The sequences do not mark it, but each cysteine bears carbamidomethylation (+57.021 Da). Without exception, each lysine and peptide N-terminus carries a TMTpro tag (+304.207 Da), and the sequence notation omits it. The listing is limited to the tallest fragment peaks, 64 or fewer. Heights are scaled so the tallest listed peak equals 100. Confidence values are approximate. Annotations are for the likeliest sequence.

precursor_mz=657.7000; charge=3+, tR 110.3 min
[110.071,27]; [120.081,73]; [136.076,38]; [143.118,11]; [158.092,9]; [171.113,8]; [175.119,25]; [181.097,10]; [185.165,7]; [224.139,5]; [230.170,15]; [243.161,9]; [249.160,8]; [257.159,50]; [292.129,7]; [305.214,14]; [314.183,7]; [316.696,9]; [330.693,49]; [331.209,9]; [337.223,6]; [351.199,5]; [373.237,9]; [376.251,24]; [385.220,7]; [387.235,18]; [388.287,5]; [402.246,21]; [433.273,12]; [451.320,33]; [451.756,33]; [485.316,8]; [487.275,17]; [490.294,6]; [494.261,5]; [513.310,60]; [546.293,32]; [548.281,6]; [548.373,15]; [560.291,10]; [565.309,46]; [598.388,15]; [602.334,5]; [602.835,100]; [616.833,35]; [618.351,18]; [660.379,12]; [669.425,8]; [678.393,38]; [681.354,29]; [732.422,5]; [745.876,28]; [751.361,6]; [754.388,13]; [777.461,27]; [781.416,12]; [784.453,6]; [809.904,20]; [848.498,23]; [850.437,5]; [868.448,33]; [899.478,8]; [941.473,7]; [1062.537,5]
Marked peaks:
| m/z | ion |
|---|---|
| 451.320 | y_1 |
| 598.388 | y_2 |
| 669.425 | y_3 |
| 784.453 | y_4 |
| 899.478 | y_5 |
| 376.251 | b_1 |
| 513.310 | b_2 |
| 257.159 | b_2++ |
| 660.379 | b_3 |
| 330.693 | b_3++ |
| 387.235 | b_4++ |
| 451.756 | b_5++ |
| 487.275 | b_6++ |
| 485.316 | a_2 |
| 110.071 | imm(H) |
| 120.081 | imm(F) |
| 305.214 | tag ion |
Best hit: AHFLEAVDDAFK (confidence 99%)
PTMs: only the fixed ones
Theoretical neutral mass: 1970.0759 Da
Intensity explained: 37%
Protein match: Melanoma-associated antigen D4 (MAGED4, Q96JG8)
Species: Homo sapiens
Neutral mass: 1970.078 Da
Order not fixed by the main ion series: none

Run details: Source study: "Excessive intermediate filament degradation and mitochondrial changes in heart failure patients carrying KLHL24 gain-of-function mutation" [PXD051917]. The sample was sourced from Homo sapiens. The peptides come from proteins digested with trypsin. Fragment spectra were generated by HCD and measured on Orbitrap Exploris 480.